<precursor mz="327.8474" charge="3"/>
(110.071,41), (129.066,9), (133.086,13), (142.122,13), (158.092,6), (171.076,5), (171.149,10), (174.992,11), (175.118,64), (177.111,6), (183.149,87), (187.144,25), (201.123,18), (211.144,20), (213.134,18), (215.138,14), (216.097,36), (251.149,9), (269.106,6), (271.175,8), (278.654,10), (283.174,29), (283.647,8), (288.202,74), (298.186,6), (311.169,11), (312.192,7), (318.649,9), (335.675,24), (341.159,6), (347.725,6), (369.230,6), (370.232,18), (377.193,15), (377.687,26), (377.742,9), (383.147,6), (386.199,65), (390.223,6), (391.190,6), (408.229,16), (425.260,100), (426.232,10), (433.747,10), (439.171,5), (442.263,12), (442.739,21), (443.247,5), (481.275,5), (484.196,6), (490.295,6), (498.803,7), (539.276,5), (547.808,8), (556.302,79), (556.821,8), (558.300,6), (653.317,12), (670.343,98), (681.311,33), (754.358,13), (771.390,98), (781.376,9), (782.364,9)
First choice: PITNMHLR
Confidence in the match: confident
Modified residues: none | Molecular formula: C42H72N14O11S | Bonds covered: 7 of 7 | Stretches of unproven order: none
What each peak is: imm. H (110.071), y1-NH3 (158.092), y1 (175.118), a2 (183.149), internal IT-CO (187.144), b2 (211.144), y3(2+) (213.134), internal IT (215.138), internal TN (216.097), internal HL (251.149), internal MH (269.106), y2-NH3 (271.175), y4(2+) (278.654), y2 (288.202), b3 (312.192), y5(2+) (335.675), y6-H2O(2+) (377.193), y6-NH3(2+) (377.687), internal NMH (383.147), y6(2+) (386.199), y3 (425.260), b4 (426.232), y7(2+) (442.739), internal TNMH (484.196), y4-NH3 (539.276), y4 (556.302), y5-NH3 (653.317), y5 (670.343), y6-NH3 (754.358), y6 (771.390)

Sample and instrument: The sample was obtained from Homo sapiens. Fragment ions were generated by HCD.